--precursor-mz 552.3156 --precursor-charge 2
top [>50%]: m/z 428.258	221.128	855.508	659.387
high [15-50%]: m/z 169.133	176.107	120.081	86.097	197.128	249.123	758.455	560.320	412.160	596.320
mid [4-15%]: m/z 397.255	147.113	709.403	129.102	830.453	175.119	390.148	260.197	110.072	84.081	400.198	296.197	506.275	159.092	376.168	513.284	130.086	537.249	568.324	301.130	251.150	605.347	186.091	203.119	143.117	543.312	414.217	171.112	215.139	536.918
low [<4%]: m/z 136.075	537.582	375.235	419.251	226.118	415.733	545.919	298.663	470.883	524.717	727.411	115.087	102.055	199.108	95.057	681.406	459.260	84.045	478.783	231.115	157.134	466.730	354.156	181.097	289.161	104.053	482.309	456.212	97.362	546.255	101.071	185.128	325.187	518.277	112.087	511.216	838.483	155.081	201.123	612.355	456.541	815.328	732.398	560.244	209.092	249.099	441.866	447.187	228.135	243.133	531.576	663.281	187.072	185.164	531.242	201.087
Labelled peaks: 147.113 (y1 +K) | 260.197 (y2 +L) | 397.255 (y3 +H) | 560.320 (y4 +Y) | 659.387 (y5 +V) | 758.455 (y6 +V) | 855.508 (y7 +P) | 428.258 (y7²⁺) | 478.783 (y8²⁺ +T) | 249.123 (b2 +FT) | 129.102 (y1-H2O) | 130.086 (y1-NH3) | 838.483 (y7-NH3) | 231.115 (b2-H2O) | 221.128 (a2) | 543.312 (precursor-H2O²⁺) | 169.133 (PV-CO internal) | 171.112 (TP-CO internal) | 181.097 (TP-H2O internal) | 197.128 (PV internal) | 199.108 (TP internal) | 251.150 (HL internal) | 296.197 (PVV internal) | 301.130 (YH internal) | 400.198 (VYH internal) | 414.217 (YHL internal) | 459.260 (PVVY internal) | 513.284 (VYHL internal) | 596.320 (PVVYH internal) | 709.403 (PVVYHL internal) | 84.081 (K-NH3 immonium) | 86.097 (L/I immonium) | 110.072 (H immonium) | 120.081 (F immonium) | 136.075 (Y immonium)
Putative peptide: FTPVVYHLK (confidence 99%)
Chemical formula: C55H82N12O12
Matched intensity: 71%
Cleavages seen: 8 of 8
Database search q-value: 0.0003
Protein's organism: Paracoccus denitrificans
Neutral mass: 1102.617 Da
Residues the ladder does not order: none

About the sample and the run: Material from Paracoccus denitrificans SD1 was analysed. Conditions of this sample: material: cells. Digestion was done with trypsin. Spectra from Orbitrap Exploris 480, fragmentation method HCD.